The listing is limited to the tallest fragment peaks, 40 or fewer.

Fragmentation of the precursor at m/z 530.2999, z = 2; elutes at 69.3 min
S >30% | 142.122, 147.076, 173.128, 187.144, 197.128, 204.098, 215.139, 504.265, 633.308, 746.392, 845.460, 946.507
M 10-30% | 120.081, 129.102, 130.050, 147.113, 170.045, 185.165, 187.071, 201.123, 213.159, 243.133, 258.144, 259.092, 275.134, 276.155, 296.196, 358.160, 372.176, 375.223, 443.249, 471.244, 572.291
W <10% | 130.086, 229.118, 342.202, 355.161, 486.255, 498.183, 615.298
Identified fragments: y(1) +K at 147.113, y(2) +E at 276.155, y(3) +V at 375.223, y(4) +E at 504.265, y(5) +E at 633.308, y(6) +L at 746.392, y(7) +V at 845.460, y(8) +T at 946.507, b(2) +IT at 215.139, y(1)-H2O at 129.102, y(1)-NH3 at 130.086, y(2)-H2O at 258.144, y(4)-H2O at 486.255, y(5)-H2O at 615.298, b(2)-H2O at 197.128, b(3)-H2O at 296.196, a(2) at 187.144, internal TV-CO at 173.128, internal VL-CO at 185.165, internal TV at 201.123, internal VL at 213.159, internal EV at 229.118, internal LE at 243.133, internal EE at 259.092, internal VLE at 342.202, internal EEV at 358.160, internal LEE at 372.176, internal TVLE at 443.249, internal VLEE at 471.244
Match: ITVLEEVEK
Chance of being right: 99%
Mods: none; Theoretical neutral mass: 1058.5859 Da; Precursor error: -0.7 ppm; Bonds covered: 8 of 8; Observed mass: 1058.585 Da

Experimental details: Source species: Marchantia polymorpha. The peptides come from proteins digested with trypsin. The instrument in this experiment was Orbitrap Exploris 480; ions were fragmented by HCD.